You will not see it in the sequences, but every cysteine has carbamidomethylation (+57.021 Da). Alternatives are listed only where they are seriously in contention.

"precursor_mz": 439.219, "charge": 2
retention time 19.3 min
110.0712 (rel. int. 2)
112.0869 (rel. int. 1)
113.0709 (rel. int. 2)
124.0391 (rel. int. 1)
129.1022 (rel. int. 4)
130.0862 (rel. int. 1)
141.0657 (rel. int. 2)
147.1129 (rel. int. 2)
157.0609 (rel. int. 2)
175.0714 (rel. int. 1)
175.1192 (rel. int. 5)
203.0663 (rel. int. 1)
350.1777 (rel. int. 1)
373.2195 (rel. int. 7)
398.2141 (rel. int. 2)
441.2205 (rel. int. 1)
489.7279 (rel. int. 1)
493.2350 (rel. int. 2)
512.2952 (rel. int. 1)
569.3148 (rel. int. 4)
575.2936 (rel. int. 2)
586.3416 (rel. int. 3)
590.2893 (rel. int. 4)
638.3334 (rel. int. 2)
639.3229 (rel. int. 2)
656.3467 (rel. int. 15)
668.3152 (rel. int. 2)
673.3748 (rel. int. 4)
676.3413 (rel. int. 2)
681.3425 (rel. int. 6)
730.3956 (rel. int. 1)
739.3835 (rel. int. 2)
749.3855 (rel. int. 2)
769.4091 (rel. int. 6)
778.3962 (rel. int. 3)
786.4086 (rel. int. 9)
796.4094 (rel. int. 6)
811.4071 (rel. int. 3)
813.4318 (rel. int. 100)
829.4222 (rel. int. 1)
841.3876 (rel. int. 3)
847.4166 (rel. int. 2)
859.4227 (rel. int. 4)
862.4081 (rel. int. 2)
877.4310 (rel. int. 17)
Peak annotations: y1 +R at 175.1192, y3 +PT at 373.2195, y5 +GR at 586.3416, y6 +S at 673.3748, y4-NH3 at 512.2952, y5-NH3 at 569.3148, y6-NH3 at 656.3467, b2-CH4SO at 141.0657, b5-CH4SO at 441.2205, b7-CH4SO at 639.3229, precursor at 877.4310, R-NH3 immonium at 112.0869
Best hit: GM[Oxidation]SGRPTR (confidence 99%)
Mods: oxidation on M2
Monoisotopic mass: 876.4236 Da
Intensity explained: 26%
Bond coverage: 4 of 7
Residues whose order the peaks leave open: G1-M2, G4-R5, P6-T7

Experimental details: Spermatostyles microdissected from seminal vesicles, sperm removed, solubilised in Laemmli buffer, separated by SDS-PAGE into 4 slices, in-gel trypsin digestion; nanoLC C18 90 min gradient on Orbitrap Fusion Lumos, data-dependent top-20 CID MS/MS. Sample conditions: organism: Cuerna striata; material: spermatostyles (pooled from several males); extract: SDS-PAGE gel slice, in-gel tryptic digest; fraction: gel slice 3. Enzymatic digestion was performed using trypsin. Data acquired on Orbitrap Fusion Lumos.